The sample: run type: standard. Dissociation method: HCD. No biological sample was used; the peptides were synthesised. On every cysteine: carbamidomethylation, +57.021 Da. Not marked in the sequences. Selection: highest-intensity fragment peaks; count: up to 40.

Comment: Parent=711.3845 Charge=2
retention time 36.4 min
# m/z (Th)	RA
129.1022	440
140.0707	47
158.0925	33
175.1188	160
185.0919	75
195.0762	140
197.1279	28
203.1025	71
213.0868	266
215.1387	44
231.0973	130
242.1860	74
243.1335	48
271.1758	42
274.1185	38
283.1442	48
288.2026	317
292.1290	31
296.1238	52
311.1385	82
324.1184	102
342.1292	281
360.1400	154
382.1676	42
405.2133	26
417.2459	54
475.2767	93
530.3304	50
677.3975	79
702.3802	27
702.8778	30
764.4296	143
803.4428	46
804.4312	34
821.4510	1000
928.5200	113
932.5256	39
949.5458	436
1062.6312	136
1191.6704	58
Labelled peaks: 175.1188 (y1 +R) | 288.2026 (y2 +L) | 417.2459 (y3 +E) | 530.3304 (y4 +I) | 677.3975 (y5 +F) | 764.4296 (y6 +S) | 821.4510 (y7 +G) | 949.5458 (y8 +K) | 475.2767 (y8(2+)) | 1062.6312 (y9 +L) | 1191.6704 (y10 +E) | 231.0973 (b2 +ET) | 360.1400 (b3 +E) | 158.0925 (y1-17) | 271.1758 (y2-17) | 803.4428 (y7-18) | 804.4312 (y7-17) | 932.5256 (y8-17) | 213.0868 (b2-18) | 342.1292 (b3-18) | 203.1025 (a2) | 702.3802 (p-18(2+)) | 702.8778 (p-17(2+)) | 215.1387 (internal EL-28) | 242.1860 (internal LK) | 243.1335 (internal EL) | 274.1185 (internal GSF-18) | 292.1290 (internal GSF) | 405.2133 (internal GSFI)
Matches:
* ETELKGSFIELR 0.99
Calculated monoisotopic mass: 1420.7562 Da; Explained intensity: 77%; Neutral mass: 1420.754 Da; Order not shown by the fragments: E1-T2